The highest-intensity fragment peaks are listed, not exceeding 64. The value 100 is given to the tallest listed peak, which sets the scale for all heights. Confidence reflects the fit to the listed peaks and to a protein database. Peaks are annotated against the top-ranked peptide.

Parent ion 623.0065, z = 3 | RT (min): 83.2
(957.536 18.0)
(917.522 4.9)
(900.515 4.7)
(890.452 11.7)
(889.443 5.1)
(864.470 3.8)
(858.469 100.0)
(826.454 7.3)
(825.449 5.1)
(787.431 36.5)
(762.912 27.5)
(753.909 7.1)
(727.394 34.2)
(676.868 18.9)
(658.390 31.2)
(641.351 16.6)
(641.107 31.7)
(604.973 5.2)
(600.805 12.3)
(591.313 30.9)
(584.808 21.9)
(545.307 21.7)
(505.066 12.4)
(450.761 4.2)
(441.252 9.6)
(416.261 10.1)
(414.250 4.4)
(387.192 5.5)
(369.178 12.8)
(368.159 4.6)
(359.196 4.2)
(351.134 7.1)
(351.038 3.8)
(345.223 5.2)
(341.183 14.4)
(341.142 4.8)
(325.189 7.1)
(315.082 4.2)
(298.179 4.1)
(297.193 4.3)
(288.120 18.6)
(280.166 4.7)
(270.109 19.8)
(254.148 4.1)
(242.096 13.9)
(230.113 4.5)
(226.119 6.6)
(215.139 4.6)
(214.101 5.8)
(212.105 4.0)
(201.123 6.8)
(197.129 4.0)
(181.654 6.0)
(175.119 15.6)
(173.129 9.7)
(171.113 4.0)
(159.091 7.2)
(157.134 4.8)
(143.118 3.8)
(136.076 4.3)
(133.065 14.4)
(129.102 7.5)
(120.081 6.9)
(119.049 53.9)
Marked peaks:
* 727.39 = y14++
* 762.91 = y15++
* 584.81 = y11++
* 270.11 = int PGD
* 676.87 = y13++
* 641.35 = y12++
* 175.12 = y1+
* 369.18 = int AEPA
* 441.25 = y8++
* 753.91 = y15-H2O++
* 325.19 = b4-H2O+
* 214.10 = y4-NH3++
* 230.11 = b3+
* 212.11 = b3-H2O+
* 864.47 = y8-NH3+
Suggested sequence: AGTLATALSAEPAIRPGDR
Confidence: strong
Modifications: none
Formula: C79H135N25O27
Precursor error: +0.9 ppm
Backbone bonds with an ion: 8 of 18
From protein: Carboxylic acid reductase (car, Q50631)
Position in protein: 95-113
Organism: Mycobacterium tuberculosis
Stretches of unproven order: A1-T3, S9-E11, P12-D18
Further peaks fit a co-eluting peptide: ADTVAEIEAGLR [z=2] - b3+ 288.12, y3+ 345.22, b4+ 387.19, y4+ 416.26, y5+ 545.31, y6+ 658.39, y7+ 787.43, y8+ 858.47, y9+ 957.54

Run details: The sample was obtained from Mycobacterium tuberculosis H37Rv. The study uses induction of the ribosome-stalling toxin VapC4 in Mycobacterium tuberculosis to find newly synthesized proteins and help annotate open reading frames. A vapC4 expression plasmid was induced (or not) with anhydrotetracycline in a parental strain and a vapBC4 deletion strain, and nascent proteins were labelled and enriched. Protease for the digest: trypsin. The spectra were recorded on Orbitrap Eclipse.